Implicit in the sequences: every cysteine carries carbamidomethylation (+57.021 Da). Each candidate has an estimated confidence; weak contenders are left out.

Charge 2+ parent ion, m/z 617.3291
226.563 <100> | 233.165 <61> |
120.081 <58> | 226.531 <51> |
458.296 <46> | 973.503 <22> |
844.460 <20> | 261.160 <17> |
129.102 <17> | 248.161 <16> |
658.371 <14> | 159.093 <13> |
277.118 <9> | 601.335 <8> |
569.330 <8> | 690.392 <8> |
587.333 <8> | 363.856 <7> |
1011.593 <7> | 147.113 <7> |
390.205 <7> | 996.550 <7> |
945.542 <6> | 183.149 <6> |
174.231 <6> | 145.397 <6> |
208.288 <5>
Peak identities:
147.113 y1 +K
248.161 y2 +T
458.296 y4 +PI
658.371 y6 +AE
844.460 y7 +W
973.503 y8 +E
261.160 b2 +LF
390.205 b3 +E
129.102 y1-H2O
569.330 y5-H2O
233.165 a2
277.118 FE internal
120.081 imm F
159.093 imm W
Top hit: LFEWAEPITK, probability 0.99
Modifications: none
Molecular formula: C60H88N12O16
Theoretical neutral mass: 1232.6441 Da
Precursor mass error: -0.4 ppm
Bonds covered: 6 of 9
Precursor neutral mass: 1232.644 Da
Specificity: one end was not made by the enzyme
Order not fixed by the main ion series: L1-F2, A5-E6, P7-I8

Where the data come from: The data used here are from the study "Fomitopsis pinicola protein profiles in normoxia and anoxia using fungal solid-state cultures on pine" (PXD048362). Sample origin: Fomitopsis pinicola. Digestion of the proteins employed trypsin. Spectrometer: Orbitrap Exploris 480.